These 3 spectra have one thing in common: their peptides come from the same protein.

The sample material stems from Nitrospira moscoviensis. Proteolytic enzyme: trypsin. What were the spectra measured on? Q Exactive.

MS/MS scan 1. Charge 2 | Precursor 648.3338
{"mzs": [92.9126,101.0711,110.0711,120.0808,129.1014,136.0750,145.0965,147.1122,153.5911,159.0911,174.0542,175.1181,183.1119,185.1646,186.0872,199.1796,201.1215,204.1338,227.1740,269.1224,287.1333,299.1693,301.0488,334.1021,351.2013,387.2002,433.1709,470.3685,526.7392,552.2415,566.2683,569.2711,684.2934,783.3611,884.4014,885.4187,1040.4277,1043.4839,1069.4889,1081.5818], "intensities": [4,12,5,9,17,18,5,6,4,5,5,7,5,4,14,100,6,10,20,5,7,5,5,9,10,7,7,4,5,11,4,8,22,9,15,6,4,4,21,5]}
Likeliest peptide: LIGQTVDW[+31.9898]FGK
Confidence: probable, 90%
Labelled peaks: 101.0711 [imm Q]; 120.0808 [imm F]; 129.1014 [y1-H2O]; 147.1122 [y1]; 159.0911 [imm W]; 183.1119 [int(TV-H2O)]; 186.0872 [int(GQ)]; 199.1796 [a2]; 201.1215 [int(TV)]; 204.1338 [y2]; 227.1740 [b2]; 269.1224 [int(GQT-H2O)]; 287.1333 [int(GQT)]; 299.1693 [int(IGQ)]; 334.1021 [int(DW[+31.9898])]; 351.2013 [y3]; 433.1709 [int(VDW[+31.9898])]; 526.7392 [y9-NH3++]; 552.2415 [y4-NH3]; 569.2711 [y4]; 684.2934 [y5]; 783.3611 [y6]; 884.4014 [y7]; 1069.4889 [y9]

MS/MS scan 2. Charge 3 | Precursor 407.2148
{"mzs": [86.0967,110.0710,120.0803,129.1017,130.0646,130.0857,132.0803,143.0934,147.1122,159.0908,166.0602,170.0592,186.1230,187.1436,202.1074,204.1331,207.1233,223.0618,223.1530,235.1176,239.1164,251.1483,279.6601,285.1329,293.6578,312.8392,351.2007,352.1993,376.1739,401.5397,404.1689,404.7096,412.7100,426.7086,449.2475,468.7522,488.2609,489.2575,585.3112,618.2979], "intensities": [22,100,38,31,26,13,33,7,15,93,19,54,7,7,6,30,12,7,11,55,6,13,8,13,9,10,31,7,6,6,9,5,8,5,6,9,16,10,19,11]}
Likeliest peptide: WPHLTPHFGK
Confidence: confident, 99%
Labelled peaks: 86.0967 [imm L/I]; 110.0710 [imm H]; 120.0803 [imm F]; 129.1017 [y1-H2O]; 130.0857 [y1-NH3]; 147.1122 [y1]; 159.0908 [imm W]; 186.1230 [y2-H2O]; 204.1331 [y2]; 207.1233 [int(PH-CO)]; 223.1530 [int(HL-CO)]; 235.1176 [int(PH)]; 251.1483 [int(HL)]; 285.1329 [int(HF)]; 312.8392 [y8+++]; 351.2007 [y3]; 401.5397 [parent-NH3+++]; 449.2475 [int(PHLT)]; 468.7522 [y8++]; 488.2609 [y4]; 585.3112 [y5]

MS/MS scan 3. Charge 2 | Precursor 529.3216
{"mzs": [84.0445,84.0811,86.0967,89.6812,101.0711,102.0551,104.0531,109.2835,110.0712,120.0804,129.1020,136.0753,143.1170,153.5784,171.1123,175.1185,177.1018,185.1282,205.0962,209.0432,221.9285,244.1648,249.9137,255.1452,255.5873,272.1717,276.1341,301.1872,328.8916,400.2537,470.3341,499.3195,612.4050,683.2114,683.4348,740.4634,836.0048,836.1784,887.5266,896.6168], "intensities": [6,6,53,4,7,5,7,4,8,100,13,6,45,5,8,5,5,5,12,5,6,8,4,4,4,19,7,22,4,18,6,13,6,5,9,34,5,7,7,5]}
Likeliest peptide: GLFGAIVVGPK
Confidence: confident, 99%
Labelled peaks: 84.0811 [imm K-NH3]; 86.0967 [imm L/I]; 120.0804 [imm F]; 129.1020 [y1-H2O]; 143.1170 [a2]; 171.1123 [b2]; 177.1018 [int(FG-CO)]; 185.1282 [int(AI)]; 205.0962 [int(FG)]; 244.1648 [y2]; 276.1341 [int(FGA)]; 301.1872 [y3]; 400.2537 [y4]; 499.3195 [y5]; 612.4050 [y6]; 683.4348 [y7]; 740.4634 [y8]; 887.5266 [y9]

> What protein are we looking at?
Plastocyanin-like domain-containing protein (NITMOv2_3660, A0A0K2GHG0).